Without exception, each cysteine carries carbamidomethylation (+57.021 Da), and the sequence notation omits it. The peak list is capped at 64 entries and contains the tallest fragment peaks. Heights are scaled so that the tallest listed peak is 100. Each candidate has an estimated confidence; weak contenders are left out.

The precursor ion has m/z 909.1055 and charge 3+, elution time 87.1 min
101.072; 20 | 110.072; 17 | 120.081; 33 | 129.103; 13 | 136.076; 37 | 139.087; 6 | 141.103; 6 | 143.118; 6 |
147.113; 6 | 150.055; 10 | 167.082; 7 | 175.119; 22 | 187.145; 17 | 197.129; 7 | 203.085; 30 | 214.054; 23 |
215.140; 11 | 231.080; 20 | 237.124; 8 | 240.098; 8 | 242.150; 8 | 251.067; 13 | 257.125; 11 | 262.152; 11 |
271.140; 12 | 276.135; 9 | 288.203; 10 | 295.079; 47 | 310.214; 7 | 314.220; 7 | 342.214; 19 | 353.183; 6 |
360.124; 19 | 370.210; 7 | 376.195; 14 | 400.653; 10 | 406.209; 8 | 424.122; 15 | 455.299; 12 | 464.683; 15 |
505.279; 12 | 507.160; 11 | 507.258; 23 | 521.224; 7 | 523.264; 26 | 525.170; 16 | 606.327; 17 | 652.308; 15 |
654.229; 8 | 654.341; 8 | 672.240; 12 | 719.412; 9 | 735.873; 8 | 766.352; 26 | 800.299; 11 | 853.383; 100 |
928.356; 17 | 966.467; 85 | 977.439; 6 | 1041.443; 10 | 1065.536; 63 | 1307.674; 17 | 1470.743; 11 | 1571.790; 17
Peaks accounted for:
ion	m/z
Imm-Q	101.072
Imm-F	120.081
Imm-Y	136.076
y1	175.119
int. IT-CO	187.145
int. IT-H2O	197.129
int. IT	215.140
b2-CH4SO	231.080
int. QL	242.150
int. QQ	257.125
y2	262.152
int. FQ	276.135
b2	295.079
int. K(gg)V-CO	314.220
int. K(gg)V	342.214
b3-CH4SO	360.124
int. QQL	370.210
y3	376.195
int. YK(gg)	406.209
b3	424.122
int. K(gg)VI	455.299
int. YK(gg)V	505.279
b4-H2O	507.160
int. TYK(gg)	507.258
y4	523.264
b4	525.170
int. TYK(gg)V	606.327
y5	652.308
b5-H2O	654.229
y10(2+)	654.341
b5	672.240
y11(2+)	735.873
y6	766.352
b6	800.299
y7	853.383
b7	928.356
y8	966.467
b8-CH4SO	977.439
b8	1041.443
y9	1065.536
y10	1307.674
y11	1470.743
y12	1571.790
Candidates, best first:
1. M(ox)M(ox)ETFQQLITYK(gg)VISNEFNSR (very high)
Modifications: oxidation on M1, oxidation on M2 and a diglycine remnant of ubiquitin on K12
Calculated mass: 2724.2887 Da
Precursor mass error: +2.2 ppm
Share of listed intensity explained: 79%
Bond coverage: 19 of 20
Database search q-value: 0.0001
Protein's organism: Homo sapiens
Measured neutral mass: 2724.295 Da

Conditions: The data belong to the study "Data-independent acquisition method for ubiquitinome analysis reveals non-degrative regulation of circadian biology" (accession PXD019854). The biological source of the sample is Homo sapiens. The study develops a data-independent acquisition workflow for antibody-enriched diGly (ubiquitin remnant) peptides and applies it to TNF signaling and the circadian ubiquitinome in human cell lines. Recorded for this sample: strain: U2OS; material: cells; treatment: MG132 (proteasome inhibitor); dose: 10 µM; time: 4 h; medium: DMEM with 10% fetal bovine serum; extract: diGly (K-ε-GG) antibody enrichment; fraction: pool P2. Proteins were subjected to digestion with trypsin. The instrument in this experiment was Q Exactive; ions were fragmented by HCD.